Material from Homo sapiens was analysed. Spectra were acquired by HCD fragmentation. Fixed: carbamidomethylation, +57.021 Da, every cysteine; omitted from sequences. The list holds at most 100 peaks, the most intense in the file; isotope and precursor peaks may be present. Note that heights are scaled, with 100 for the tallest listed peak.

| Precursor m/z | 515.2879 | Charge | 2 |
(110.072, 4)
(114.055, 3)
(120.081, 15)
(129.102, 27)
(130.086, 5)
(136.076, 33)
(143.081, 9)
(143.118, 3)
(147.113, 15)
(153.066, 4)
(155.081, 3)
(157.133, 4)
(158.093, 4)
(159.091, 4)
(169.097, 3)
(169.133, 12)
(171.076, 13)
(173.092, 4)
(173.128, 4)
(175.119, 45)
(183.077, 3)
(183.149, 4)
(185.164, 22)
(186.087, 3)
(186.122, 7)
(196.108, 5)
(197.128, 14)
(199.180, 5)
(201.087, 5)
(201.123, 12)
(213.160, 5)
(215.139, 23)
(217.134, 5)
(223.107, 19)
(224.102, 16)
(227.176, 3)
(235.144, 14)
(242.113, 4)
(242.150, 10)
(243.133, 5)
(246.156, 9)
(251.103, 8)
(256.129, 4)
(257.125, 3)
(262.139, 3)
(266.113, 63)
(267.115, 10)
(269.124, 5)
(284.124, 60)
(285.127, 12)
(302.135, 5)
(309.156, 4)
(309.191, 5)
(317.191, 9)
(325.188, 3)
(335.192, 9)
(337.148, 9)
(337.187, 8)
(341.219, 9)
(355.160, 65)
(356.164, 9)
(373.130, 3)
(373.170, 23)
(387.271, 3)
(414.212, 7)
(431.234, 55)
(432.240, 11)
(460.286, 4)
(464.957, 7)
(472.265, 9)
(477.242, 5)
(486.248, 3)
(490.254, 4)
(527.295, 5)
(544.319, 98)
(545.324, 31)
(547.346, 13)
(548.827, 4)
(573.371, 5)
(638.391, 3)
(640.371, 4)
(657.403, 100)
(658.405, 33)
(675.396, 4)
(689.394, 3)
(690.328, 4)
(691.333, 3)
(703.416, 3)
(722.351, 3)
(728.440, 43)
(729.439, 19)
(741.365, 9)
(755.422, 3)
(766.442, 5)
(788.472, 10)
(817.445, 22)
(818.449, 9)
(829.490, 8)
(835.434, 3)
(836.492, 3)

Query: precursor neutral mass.
1028.561 Da = 2 × (m/z − 1.00728).

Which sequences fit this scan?
1) [Acetyl]-ASTAILNAAR [99%]

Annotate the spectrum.
b1 114.055, internal AA 143.081, y1-NH3 158.093, a2 173.092, y1 175.119, b2-H2O 183.077, internal NA 186.087, internal IL-CO 199.180, b2 201.087, internal IL 227.176, y2 246.156, internal NAA 257.125, b3-H2O 284.124, b3-H2O 13C 285.127, b3 302.135, y3 317.191, internal ILN 341.219, b4-H2O 355.160, b4-H2O 13C 356.164, b4 373.170, y4-NH3 414.212, y4 431.234, y4 13C 432.240, y5-NH3 527.295, y5 544.319, y5 13C 545.324, y6-NH3 640.371, y6 657.403, y6 13C 658.405, y7 728.440, y7 13C 729.439, y8 829.490